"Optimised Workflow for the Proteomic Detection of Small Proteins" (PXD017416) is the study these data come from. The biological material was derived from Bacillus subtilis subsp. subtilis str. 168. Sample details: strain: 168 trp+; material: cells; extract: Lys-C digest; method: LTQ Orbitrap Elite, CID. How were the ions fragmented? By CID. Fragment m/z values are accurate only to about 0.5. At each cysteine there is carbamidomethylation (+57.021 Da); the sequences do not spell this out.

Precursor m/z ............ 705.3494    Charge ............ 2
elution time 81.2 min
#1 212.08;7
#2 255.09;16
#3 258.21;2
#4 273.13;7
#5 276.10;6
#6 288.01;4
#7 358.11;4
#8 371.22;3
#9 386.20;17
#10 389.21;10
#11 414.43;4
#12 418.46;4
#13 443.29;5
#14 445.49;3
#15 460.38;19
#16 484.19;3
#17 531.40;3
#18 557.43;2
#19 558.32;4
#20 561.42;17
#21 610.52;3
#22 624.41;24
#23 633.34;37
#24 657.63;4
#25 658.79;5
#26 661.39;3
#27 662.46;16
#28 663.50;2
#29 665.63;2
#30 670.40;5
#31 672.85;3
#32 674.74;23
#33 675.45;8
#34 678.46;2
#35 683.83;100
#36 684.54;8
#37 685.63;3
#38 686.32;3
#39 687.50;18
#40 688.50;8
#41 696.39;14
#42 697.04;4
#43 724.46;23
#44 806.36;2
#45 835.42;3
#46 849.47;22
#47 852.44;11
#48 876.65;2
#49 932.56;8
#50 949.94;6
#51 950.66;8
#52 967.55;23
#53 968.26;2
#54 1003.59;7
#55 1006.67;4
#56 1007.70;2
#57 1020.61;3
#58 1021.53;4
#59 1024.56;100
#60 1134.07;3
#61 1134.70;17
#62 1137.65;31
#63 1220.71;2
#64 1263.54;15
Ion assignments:
y9: 1024.56
y11++: 633.34
y10: 1137.65
y11-H2O++: 624.41
y8: 967.55
y6: 724.46
b7: 849.47
y4: 460.38
y5: 561.42
b10: 1134.70
b3: 386.20
b2-H2O: 255.09
b11: 1263.54
prec-H2O++: 696.39
y7: 852.44
y3: 389.21
b8-H2O: 932.56
b9-H2O: 1003.59
b2: 273.13
y2: 276.10
b9: 1021.53
b5: 558.32
b6: 686.32
y3-H2O: 371.22
y7-NH3: 835.42
y2-H2O: 258.21
Likeliest peptide: [+43.0058]-TQLGDQYTALEK (prob. 0.90)
Modified residues: carbamylation on the N-terminus
Chemical formula: C60H96N16O23
Backbone bonds with an ion: 11 of 11
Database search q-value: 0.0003
Protein: Foldase protein PrsA (prsA, P24327)
Protein positions: 83-94
Observed mass: 1408.684 Da
Residues the ladder does not order: none